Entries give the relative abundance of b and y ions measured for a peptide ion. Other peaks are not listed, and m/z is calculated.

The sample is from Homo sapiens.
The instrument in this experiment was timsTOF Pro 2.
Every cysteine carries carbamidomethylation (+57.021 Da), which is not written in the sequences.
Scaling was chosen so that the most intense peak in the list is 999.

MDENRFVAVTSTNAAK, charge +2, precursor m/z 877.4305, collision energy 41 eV
403.230,92 (y4)
591.310,333 (y6)
692.357,814 (y7)
791.426,999 (y8)
793.330,481 (b6)
862.463,342 (y9)
961.531,370 (y10)
1108.600,444 (y11)

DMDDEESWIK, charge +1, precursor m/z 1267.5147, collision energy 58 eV
362.102,762 (b3)
446.276,342 (y3)
533.308,315 (y4)
606.171,841 (b5)
662.351,907 (y5)
735.214,907 (b6)
791.393,855 (y6)
822.246,999 (b7)
906.420,408 (y7)
1008.325,565 (b8)
1121.409,749 (b9)
1152.488,657 (y9)

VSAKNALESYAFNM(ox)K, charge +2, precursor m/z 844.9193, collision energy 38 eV
386.240,267 (b4)
408.191,999 (y3)
500.283,524 (b5)
555.260,198 (y4)
571.320,237 (b6)
684.404,445 (b7)
789.360,504 (y6)
813.446,317 (b8)
876.392,811 (y7)
900.479,376 (b9)
1005.435,119 (y8)
1063.542,208 (b10)
1118.519,495 (y9)
1189.556,415 (y10)
1303.599,455 (y11)

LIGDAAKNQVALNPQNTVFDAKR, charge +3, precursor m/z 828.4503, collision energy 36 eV
227.175,65 (b2)
284.197,529 (b3)
374.251,163 (y3)
418.735,490 (y7^2)
456.251,516 (b9^2)
470.261,163 (b5)
475.756,405 (y8^2)
489.278,366 (y4)
505.785,457 (b10^2)
541.298,274 (b6)
541.304,679 (b11^2)
588.312,999 (y10^2)
597.846,529 (b12^2)
636.346,542 (y5)
645.333,202 (y11^2)
654.867,385 (b13^2)
669.393,294 (b7)
701.875,692 (y12^2)
703.394,496 (b14^2)
735.415,418 (y6)
737.394,248 (y13^2)
767.423,255 (b15^2)
783.436,294 (b8)
824.444,555 (b16^2)
836.462,274 (y7)
850.958,444 (y15^2)
874.968,281 (b17^2)
907.979,398 (y16^2)
911.495,366 (b9)
924.502,575 (b18^2)
950.505,385 (y8)
998.037,320 (b19^2)
1007.545,157 (y18^2)
1010.563,157 (b10)
1043.064,163 (y19^2)
1055.550,411 (b20^2)
1078.564,202 (y9)
1081.600,327 (b11)
1100.577,268 (y20^2)
1129.088,483 (y21^2)
1175.617,150 (y10)
1194.684,176 (b12)
1289.660,261 (y11)
1308.727,209 (b13)
1473.781,137 (y13)

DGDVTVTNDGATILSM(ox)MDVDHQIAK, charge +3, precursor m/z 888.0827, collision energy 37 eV
288.083,861 (b3)
387.151,425 (b4)
463.241,368 (y8^2)
488.199,591 (b5)
587.267,597 (b6)
596.352,310 (y5)
688.315,436 (b7)
702.336,264 (y12^2)
711.378,121 (y6)
802.358,390 (b8)
809.402,500 (y14^2)
810.447,362 (y7)
844.921,500 (y15^2)
873.432,431 (y16^2)
917.385,132 (b9)
925.474,57 (y8)
930.945,299 (y17^2)
987.967,517 (y18^2)
1038.490,999 (y19^2)
1056.514,270 (y9)
1088.025,304 (y20^2)
1138.548,637 (y21^2)
1188.083,459 (y22^2)
1203.550,126 (y10)
1290.582,224 (y11)
1372.659,149 (b14)
1403.666,281 (y12)

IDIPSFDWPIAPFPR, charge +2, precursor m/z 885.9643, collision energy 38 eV
229.118,597 (b2)
272.172,317 (y2)
342.202,341 (b3)
419.240,244 (y3)
439.255,158 (b4)
516.293,646 (y4)
526.287,171 (b5)
587.330,731 (y5)
673.356,171 (b6)
700.414,378 (y6)
788.383,634 (b7)
797.467,999 (y7)
974.462,390 (b8)
983.546,475 (y8)
1098.573,378 (y9)
1245.641,207 (y10)
1255.636,292 (b11)
1332.674,250 (y11)
1429.726,378 (y12)

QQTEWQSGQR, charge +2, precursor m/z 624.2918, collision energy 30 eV
257.124,319 (b2)
303.178,253 (y2)
358.172,362 (b3)
360.199,336 (y3)
447.231,890 (y4)
487.215,157 (b4)
575.290,654 (y5)
761.369,999 (y6)
801.353,279 (b6)
890.411,279 (y7)
991.459,650 (y8)
1119.518,257 (y9)

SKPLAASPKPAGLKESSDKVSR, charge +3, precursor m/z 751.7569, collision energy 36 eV
313.187,404 (b3)
389.706,793 (y7^2)
489.314,359 (y4)
497.308,366 (b5)
568.345,76 (b6)
603.328,442 (y11^2)
604.341,252 (y5)
655.377,366 (b7)
673.911,595 (b14^2)
751.420,374 (y14^2)
752.430,999 (b8)
778.405,442 (y7)
799.947,488 (y15^2)
843.463,480 (y16^2)
878.981,488 (y17^2)
882.978,84 (b18^2)
907.448,84 (y8)
914.500,724 (y18^2)
971.042,366 (y19^2)
1019.568,343 (y20^2)
1373.738,160 (y13)